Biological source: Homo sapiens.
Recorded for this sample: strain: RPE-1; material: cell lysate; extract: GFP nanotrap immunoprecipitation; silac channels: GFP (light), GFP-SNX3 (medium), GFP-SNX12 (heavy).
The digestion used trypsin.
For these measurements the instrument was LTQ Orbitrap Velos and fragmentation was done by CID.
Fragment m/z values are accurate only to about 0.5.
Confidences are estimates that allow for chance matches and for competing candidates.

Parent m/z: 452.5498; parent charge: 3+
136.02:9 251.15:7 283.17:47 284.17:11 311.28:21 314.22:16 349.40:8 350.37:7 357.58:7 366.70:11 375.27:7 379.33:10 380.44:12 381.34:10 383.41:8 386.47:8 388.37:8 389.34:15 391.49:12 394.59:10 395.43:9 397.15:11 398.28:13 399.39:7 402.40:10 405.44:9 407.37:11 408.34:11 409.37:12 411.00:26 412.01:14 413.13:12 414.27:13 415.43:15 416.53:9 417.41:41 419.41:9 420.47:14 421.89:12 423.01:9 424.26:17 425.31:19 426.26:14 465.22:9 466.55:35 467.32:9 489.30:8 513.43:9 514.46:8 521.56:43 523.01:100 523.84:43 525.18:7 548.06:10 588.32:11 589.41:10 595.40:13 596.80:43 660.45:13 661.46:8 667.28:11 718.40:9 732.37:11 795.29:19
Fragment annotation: immonium Y 136.02 | a2 283.17 | b2 311.28 | y2 314.22 | y8³⁺ 349.40 | y6²⁺ or y9³⁺ 398.28 | b3 424.26 | y7²⁺ 466.55 | b8²⁺ 521.56 | y8²⁺ 523.01 | y9²⁺ 596.80 | y5 667.28 | y6 795.29
Proposed peptide: YFLHQSHEER[Label:13C(6)15N(4)] - 99%
Modifications: a heavy SILAC label on R10; Molecular formula: C54[13C]6H84N14[15N]4O18; Precursor error: -1.3 ppm; Intensity explained: 39%; Backbone bonds with an ion: 6 of 9; Source protein: Ferritin heavy chain (FTH1, P02794); Order not fixed by the main ion series: S6-E8, E9-R10